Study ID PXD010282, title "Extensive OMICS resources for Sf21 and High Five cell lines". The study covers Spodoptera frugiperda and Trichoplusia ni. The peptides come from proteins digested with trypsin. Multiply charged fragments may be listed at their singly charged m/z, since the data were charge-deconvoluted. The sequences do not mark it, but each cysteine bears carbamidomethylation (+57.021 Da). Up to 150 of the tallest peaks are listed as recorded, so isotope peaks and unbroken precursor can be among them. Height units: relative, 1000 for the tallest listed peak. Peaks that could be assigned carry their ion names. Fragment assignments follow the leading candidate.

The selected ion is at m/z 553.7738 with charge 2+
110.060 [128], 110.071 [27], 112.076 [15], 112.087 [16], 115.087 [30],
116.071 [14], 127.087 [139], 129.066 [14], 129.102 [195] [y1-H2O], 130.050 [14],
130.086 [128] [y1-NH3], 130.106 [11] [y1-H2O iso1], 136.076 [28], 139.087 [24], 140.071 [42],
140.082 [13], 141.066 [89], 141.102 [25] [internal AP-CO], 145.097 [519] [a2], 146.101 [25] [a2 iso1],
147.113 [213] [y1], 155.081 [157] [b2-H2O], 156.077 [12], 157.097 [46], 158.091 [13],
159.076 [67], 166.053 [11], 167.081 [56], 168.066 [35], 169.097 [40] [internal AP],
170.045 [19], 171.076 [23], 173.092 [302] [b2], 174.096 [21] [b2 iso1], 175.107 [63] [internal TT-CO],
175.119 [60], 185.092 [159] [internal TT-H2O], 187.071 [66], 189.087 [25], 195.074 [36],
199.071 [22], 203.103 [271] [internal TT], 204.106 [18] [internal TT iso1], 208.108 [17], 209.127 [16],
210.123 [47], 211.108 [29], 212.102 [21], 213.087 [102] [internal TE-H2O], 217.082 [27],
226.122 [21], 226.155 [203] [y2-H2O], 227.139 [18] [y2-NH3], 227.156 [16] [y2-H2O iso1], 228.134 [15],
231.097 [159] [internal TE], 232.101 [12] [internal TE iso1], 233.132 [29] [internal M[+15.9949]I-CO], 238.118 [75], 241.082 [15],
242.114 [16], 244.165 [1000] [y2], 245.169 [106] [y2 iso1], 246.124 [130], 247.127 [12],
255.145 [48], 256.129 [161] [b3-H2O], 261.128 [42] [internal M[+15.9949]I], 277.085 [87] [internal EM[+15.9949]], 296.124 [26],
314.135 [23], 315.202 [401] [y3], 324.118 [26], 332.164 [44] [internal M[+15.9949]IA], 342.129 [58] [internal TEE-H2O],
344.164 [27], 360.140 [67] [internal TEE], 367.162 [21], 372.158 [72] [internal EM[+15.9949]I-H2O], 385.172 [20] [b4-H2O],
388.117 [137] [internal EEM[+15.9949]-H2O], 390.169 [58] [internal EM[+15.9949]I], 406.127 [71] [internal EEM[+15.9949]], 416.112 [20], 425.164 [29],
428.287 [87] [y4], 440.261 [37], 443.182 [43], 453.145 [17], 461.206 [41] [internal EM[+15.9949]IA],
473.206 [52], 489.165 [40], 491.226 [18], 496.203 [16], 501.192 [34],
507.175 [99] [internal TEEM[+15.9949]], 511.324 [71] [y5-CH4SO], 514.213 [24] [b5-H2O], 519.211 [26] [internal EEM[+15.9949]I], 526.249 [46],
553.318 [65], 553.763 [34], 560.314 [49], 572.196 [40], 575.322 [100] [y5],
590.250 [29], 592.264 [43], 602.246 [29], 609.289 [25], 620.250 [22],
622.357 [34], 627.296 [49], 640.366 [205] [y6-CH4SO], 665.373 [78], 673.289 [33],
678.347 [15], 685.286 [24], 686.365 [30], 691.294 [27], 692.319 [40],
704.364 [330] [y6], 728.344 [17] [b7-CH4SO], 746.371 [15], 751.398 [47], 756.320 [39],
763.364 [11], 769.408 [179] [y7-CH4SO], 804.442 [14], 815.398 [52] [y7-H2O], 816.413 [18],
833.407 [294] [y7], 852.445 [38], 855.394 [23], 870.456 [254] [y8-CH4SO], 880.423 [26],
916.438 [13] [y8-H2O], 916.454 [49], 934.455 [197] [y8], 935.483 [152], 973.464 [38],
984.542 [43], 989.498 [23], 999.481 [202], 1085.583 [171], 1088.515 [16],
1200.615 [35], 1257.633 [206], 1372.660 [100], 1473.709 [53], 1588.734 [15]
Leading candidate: ATTEEM[+15.9949]IAPK
How sure: firm, 99%
Next best: none in contention
Modified residues: oxidation on M6 | Chemical formula: C46H79N11O18S | Theoretical neutral mass: 1105.5325 Da | Precursor mass error: +0.5 ppm | Explained intensity: 63% | Bond coverage: 8 of 9 | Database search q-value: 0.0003 | Measured neutral mass: 1105.533 Da | Order not shown by the fragments: A1-T2